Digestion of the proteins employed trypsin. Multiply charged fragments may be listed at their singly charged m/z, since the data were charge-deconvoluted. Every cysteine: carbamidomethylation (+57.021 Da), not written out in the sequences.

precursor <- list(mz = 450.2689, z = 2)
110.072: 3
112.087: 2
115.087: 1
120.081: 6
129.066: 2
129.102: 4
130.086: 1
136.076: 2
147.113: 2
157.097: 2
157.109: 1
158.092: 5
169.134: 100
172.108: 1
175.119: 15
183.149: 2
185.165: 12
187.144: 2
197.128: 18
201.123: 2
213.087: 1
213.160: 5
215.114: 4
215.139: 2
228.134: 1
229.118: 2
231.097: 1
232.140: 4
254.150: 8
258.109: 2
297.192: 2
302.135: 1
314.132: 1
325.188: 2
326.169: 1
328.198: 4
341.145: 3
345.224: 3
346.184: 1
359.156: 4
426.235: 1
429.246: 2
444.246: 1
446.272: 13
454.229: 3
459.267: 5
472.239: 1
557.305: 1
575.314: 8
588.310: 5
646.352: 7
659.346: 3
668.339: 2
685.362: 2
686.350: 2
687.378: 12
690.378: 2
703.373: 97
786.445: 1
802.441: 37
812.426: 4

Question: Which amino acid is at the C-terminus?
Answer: Arginine, i.e. R.

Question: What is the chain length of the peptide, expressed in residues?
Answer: 8 residues.

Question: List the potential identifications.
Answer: LVVEINGR, strong, 95%

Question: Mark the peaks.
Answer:
112.087  imm. R-NH3
157.109  y1-H2O
158.092  y1-NH3
175.119  y1
185.165  a2
213.160  b2
215.114  y2-NH3
232.140  y2
346.184  y3
459.267  y4
588.310  y5
687.378  y6
786.445  y7

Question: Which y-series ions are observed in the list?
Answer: y1, y2, y3, y4, y5, y6 and y7.

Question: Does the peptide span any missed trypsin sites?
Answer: Zero.